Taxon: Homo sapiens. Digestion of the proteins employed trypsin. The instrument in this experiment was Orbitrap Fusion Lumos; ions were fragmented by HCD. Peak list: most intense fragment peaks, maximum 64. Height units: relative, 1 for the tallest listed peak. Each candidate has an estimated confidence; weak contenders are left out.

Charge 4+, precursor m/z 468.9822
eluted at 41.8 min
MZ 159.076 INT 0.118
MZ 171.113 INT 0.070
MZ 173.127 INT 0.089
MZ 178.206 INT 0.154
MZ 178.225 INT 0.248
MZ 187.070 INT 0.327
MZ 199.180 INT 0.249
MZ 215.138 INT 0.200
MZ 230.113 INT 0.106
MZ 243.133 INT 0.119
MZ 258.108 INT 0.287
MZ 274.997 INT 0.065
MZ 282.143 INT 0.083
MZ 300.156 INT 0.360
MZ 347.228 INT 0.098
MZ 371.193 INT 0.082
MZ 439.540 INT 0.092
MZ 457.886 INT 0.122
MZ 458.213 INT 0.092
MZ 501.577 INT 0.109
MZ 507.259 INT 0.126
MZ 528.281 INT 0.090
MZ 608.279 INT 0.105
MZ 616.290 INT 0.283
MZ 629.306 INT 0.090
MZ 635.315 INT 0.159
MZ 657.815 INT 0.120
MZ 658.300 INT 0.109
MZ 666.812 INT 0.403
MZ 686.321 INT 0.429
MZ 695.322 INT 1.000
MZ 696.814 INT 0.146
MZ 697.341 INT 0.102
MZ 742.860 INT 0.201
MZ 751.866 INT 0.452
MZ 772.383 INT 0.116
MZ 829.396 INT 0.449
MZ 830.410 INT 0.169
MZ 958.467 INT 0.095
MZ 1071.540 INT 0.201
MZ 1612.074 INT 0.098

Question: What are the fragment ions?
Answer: {"347.228": "y3+ +SLK", "507.259": "y4+ +C[Carbamidomethyl]", "635.315": "y5+ +Q", "772.383": "y6+ +H", "829.396": "y7+ +G", "1071.540": "y8+ +K[GG]", "616.290": "y9++ +C[Carbamidomethyl]", "666.812": "y10++ +T", "695.322": "y11++ +G", "751.866": "y12++ +I", "501.577": "y12+++", "258.108": "b3+ +AGE", "371.193": "b4+ +L", "657.815": "y10-H2O++", "658.300": "y10-NH3++", "686.321": "y11-H2O++", "742.860": "y12-H2O++", "230.113": "a3+", "159.076": "internal GT", "171.113": "internal IG", "187.070": "internal GE", "215.138": "internal EL-CO", "243.133": "internal EL", "282.143": "internal GEL-H2O", "300.156": "internal GEL"}

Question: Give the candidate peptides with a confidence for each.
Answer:
- AGELIGTC[Carbamidomethyl]K[GG]GHQC[Carbamidomethyl]SLK (confident, 99%)

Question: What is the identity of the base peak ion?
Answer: The peak at m/z 695.322 is the ion y11++, which here means the last 11 residues (GTCKGHQCSLK), charge 2+.

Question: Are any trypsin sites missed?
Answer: No site was missed.